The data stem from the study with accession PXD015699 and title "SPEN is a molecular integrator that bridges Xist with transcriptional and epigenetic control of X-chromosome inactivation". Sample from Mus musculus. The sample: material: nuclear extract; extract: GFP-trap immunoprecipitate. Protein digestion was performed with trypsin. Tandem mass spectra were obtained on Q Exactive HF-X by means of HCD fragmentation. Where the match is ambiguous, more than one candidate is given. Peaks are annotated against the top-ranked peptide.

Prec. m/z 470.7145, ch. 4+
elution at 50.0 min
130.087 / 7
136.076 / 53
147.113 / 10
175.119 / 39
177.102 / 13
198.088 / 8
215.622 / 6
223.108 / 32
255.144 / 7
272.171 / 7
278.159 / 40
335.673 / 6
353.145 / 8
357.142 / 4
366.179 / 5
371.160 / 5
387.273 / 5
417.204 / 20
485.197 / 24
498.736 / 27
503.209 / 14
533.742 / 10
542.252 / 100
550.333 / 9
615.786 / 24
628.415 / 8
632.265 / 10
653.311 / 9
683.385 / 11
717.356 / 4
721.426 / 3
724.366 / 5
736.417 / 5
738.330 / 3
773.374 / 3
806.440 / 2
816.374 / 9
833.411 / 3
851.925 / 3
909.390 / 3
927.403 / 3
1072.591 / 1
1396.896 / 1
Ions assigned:
  136.076 immonium Y
  175.119 y1
  198.088 b2-H2O
  278.159 y4²⁺
  335.673 y5²⁺
  371.160 b4-NH3
  417.204 y6²⁺
  485.197 b5-H2O
  498.736 y7²⁺
  503.209 b5
  533.742 y8-NH3²⁺
  542.252 y8²⁺
  615.786 y9²⁺
  632.265 b6-H2O
  653.311 y5-NH3
  816.374 y6-NH3
Hits: {"QSATDFFSYYDSHRR": "99%"}
Chemical formula: C83H114N24O27 | Mass error: +0.2 ppm | Matched intensity: 70% | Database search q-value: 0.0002 | Protein match: MKIAA0225 protein (Nup205, Q6ZQG1) | Location: 1881-1895 | Taxon: Mus musculus | Order not fixed by the main ion series: Q1-D5, S12-R14